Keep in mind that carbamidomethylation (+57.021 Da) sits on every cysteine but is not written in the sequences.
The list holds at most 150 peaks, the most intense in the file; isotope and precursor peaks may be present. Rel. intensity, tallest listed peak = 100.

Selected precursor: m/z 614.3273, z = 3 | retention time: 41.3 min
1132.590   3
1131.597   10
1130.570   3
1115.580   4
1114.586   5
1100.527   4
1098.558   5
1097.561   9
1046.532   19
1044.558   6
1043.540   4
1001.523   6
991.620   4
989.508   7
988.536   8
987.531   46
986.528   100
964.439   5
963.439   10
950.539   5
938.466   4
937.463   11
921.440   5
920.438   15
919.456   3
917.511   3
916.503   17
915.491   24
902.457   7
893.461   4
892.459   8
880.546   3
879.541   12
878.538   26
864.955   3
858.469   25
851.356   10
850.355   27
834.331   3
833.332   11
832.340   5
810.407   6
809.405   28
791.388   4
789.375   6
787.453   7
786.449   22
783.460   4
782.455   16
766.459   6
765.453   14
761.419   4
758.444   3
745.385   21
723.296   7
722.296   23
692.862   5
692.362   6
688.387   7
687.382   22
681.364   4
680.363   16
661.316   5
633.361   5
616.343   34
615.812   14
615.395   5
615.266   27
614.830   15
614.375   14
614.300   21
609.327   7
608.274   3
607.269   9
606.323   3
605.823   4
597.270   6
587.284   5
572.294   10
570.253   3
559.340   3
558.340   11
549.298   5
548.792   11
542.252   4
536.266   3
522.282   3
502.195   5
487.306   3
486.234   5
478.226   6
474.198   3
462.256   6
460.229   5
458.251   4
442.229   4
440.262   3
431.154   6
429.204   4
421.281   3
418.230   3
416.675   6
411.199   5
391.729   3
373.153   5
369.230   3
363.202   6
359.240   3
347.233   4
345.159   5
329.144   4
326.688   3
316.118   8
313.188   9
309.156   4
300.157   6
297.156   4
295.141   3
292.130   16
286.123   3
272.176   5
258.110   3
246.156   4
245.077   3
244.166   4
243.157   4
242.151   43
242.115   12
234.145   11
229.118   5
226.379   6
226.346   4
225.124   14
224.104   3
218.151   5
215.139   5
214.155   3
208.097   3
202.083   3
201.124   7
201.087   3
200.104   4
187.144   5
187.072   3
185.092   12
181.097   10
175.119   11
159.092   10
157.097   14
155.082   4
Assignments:
- y7, 850.355
- b8, 878.538
- y6, 722.296
- b7, 765.453
- b8 isotope, 879.541
- y1, 175.119
- y7-NH3, 833.332
- y8, 963.439
- y7 isotope, 851.356
- y5, 607.269
- y6 isotope, 723.296
- y12^2+, 692.362
- b7 isotope, 766.459
- y3, 363.202
- y7-H2O^2+, 416.675
- y4, 478.226
- y7-H2O, 832.340
- y12^2+ isotope, 692.862
- a2, 187.144
- y8 isotope, 964.439
- b2, 215.139
- b9, 991.620
- b8 2nd isotope, 880.546
- b6^2+, 326.688
- b9-H2O^2+, 487.306
- y5 isotope, 608.274
- y7-NH3 isotope, 834.331
Interpretation: LTDKPPLLIQDEDSTR (99%)
Chemical formula: C79H133N21O29 | Share of listed intensity explained: 18% | Cleavages seen: 11 of 15 | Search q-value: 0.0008 | From protein: Protein Shroom2 (SHROOM2, Q13796) | Protein's organism: Homo sapiens
Probably co-isolated: IQAEVEAQLAR (2+), giving b2 242.151, y2 246.156, b3 313.188, y3 359.240, b4 442.229, y5 558.340, y6 687.382, y7 786.449, y8 915.491, y9 986.528, y10 1114.586

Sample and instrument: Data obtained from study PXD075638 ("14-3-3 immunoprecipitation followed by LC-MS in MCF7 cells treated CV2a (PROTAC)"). Origin (species): Homo sapiens. Experimental condition: strain: MCF7; material: cells; extract: pan-14-3-3 immunoprecipitation. Digestion protease: trypsin. Run on Orbitrap Exploris 480, fragmented with HCD.